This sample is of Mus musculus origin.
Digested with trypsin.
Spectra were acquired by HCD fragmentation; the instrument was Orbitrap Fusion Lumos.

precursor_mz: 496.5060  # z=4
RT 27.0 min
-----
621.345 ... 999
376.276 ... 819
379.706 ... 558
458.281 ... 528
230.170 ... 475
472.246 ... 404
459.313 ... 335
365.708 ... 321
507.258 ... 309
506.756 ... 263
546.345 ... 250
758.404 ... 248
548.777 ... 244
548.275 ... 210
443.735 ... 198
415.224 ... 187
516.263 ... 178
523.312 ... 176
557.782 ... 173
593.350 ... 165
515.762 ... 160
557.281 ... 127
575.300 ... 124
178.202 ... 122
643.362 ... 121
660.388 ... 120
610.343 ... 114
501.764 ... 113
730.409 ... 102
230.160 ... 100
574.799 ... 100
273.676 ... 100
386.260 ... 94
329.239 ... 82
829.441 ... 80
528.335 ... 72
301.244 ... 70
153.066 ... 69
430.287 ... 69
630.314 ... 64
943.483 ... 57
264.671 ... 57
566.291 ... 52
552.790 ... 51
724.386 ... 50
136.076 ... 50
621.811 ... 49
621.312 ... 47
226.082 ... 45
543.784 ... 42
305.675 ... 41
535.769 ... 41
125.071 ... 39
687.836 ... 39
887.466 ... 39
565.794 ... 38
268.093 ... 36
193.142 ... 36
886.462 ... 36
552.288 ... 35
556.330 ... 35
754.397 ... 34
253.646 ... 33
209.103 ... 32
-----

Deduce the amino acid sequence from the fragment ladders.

Precursor: m/z 496.5060; charge: 4+; neutral mass: 1981.995 Da.

y series read C-terminus first; origin at water plus a proton (19.018):
y1 376.276: +357.258 = K(+229.16)
y2 523.312: +147.036 = M(+15.99)
y3 610.343: +87.031 = S
y4 724.386: +114.043 = N
Step from the final y ion to the whole peptide (MH+): 1258.62 = unidentified residues

Stepping through the b ions from the N-terminus, beginning from a proton (1.007):
b1 329.239: +328.232 = V with the terminal +229.16
b2 458.281: +129.042 = E
b3 621.345: +163.064 = Y
b4 758.404: +137.059 = H
b5 829.441: +71.037 = A
b6 886.462: +57.021 = G
b7 943.483: +57.021 = G

Given the precursor mass, the b ion at 943.483 and the y ion at 724.386 break bonds that are 316.14 apart: a gap, perhaps C(+57.02) + R

Combined: [TMT6plex]-VEYHAGG<316.14>NSM[Oxidation]K[TMT6plex]. These steps give only the mass of each gap.

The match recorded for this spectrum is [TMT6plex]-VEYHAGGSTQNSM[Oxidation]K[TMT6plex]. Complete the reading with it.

STQ accounts for the 316.14 gap (calc. 316.138).
The peptide's calculated mass is 1981.993 Da.

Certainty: 0.99
Annotation:
* 136.076 = immonium Y
* 209.103 = HA internal
* 230.170 = whole tag
* 253.646 = y2-17^2+
* 273.676 = y3-64^2+
* 301.244 = a1
* 305.675 = y3^2+
* 329.239 = b1
* 376.276 = y1
* 379.706 = b4^2+
* 415.224 = b5^2+
* 430.287 = a2
* 443.735 = b6^2+
* 458.281 = b2
* 459.313 = y2-64
* 472.246 = b7^2+
* 506.756 = b8-18^2+
* 507.258 = b8-18^2+ 13C
* 515.762 = b8^2+
* 516.263 = b8^2+ 13C
* 523.312 = y2
* 546.345 = y3-64
* 557.281 = b9-18^2+
* 557.782 = b9-18^2+ 13C
* 566.291 = b9^2+
* 593.350 = a3
* 610.343 = y3
* 621.312 = b10-18^2+
* 621.345 = b3
* 621.811 = b10-18^2+ 13C
* 630.314 = b10^2+
* 660.388 = y4-64
* 724.386 = y4
* 730.409 = a4
* 758.404 = b4
* 829.441 = b5
* 886.462 = b6
* 887.466 = b6 13C
* 943.483 = b7